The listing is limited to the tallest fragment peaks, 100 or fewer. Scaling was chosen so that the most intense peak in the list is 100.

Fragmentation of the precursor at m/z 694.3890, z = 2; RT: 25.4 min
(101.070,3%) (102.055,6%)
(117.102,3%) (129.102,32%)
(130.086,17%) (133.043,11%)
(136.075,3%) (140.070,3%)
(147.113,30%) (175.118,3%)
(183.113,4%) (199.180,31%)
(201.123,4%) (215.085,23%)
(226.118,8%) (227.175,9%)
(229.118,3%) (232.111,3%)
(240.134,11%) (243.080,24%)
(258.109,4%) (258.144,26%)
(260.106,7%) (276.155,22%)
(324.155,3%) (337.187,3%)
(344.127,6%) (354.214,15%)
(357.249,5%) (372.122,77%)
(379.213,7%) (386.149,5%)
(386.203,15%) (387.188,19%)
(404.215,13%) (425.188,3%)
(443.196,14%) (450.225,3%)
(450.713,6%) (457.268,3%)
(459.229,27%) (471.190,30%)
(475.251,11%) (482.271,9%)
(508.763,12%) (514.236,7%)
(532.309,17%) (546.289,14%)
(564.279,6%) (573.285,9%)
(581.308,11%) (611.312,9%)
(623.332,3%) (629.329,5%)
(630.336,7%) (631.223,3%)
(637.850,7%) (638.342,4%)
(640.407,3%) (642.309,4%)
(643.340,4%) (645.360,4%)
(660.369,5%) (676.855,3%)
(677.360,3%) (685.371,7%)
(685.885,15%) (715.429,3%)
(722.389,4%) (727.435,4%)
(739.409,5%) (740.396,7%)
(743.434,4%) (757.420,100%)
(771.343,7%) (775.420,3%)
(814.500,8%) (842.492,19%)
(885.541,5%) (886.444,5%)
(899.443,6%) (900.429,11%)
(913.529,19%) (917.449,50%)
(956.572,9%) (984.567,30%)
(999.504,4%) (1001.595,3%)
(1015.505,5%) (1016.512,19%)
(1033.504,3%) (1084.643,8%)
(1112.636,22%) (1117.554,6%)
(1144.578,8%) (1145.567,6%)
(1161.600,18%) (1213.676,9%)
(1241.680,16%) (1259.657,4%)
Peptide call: LISC(cam)RLVAAQEK, probability 99%
Mods: carbamidomethylation on C4
Formula: C59H106N18O18S
Intensity explained: 41%
Assignments: 101.07 immonium Q, 102.06 immonium E, 129.10 y1-H2O+, 130.09 y1-NH3+, 133.04 immonium C(cam), 147.11 y1+, 199.18 a2+, 227.18 b2+, 258.14 y2-H2O+, 276.16 y2+, 386.20 y3-H2O+, 387.19 y3-NH3+, 404.22 y3+, 457.27 b8++, 475.25 y4+, 546.29 y5+, 581.31 y10++, 629.33 y11-NH3++, 630.34 b5+, 637.85 y11++, 645.36 y6+, 685.89 parent-NH3++, 715.43 a6+, 743.43 b6+, 814.50 a7+, 842.49 b7+, 913.53 b8+, 956.57 a9+, 984.57 b9+, 1112.64 b10+, 1144.58 y10-NH3+, 1161.60 y10+, 1213.68 a11+, 1241.68 b11+

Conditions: Sample details: run type: standard. Peptide fragmentation: HCD. Source: synthetic peptides.